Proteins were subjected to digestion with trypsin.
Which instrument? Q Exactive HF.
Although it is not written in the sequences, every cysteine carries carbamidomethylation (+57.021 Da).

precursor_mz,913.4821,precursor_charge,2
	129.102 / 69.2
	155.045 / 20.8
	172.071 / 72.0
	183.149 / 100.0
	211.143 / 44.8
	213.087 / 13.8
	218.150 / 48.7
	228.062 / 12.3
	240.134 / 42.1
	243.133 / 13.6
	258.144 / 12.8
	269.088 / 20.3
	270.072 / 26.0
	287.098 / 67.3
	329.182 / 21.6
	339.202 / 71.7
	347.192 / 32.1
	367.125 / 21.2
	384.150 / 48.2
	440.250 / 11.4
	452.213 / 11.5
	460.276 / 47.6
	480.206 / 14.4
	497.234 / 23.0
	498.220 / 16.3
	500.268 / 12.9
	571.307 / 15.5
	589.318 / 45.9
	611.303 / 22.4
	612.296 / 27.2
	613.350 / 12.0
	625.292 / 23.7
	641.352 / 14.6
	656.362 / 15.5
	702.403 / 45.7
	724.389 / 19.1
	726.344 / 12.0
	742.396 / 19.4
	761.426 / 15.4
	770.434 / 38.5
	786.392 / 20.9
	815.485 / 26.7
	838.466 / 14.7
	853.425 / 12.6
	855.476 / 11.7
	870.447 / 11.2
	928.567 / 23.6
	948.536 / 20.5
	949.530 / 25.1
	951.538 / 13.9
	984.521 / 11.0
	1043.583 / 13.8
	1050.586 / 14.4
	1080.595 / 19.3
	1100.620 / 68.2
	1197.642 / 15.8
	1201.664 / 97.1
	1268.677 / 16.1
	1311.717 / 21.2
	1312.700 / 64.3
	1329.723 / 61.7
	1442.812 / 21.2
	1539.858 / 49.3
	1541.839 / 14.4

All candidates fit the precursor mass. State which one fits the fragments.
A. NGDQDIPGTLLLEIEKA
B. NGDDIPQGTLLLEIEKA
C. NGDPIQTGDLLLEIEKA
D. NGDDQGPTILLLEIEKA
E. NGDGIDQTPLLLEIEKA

Option C.

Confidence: 99%
Assignments: b2-NH3 at 155.045, b2 at 172.071, internal PI-CO at 183.149, internal PI at 211.143, internal DP at 213.087, y2 at 218.150, internal EK-H2O at 240.134, internal LE at 243.133, internal EK at 258.144, b3-H2O at 269.088, b3-NH3 at 270.072, b3 at 287.098, y3-H2O at 329.182, internal PIQ at 339.202, y3 at 347.192, b4-NH3 at 367.125, b4 at 384.150, internal PIQT at 440.250, y4 at 460.276, b5-NH3 at 480.206, b5 at 497.234, internal EIEK at 500.268, y5-H2O at 571.307, y5 at 589.318, internal PIQTGD at 612.296, b6 at 625.292, y12-H2O²⁺ at 656.362, y6 at 702.403, b7 at 726.344, y14-H2O²⁺ at 761.426, y14²⁺ at 770.434, y7 at 815.485, y8 at 928.567, y10 at 1100.620, y11 at 1201.664, y12-H2O at 1311.717, y12-NH3 at 1312.700, y12 at 1329.723, y13 at 1442.812, y14 at 1539.858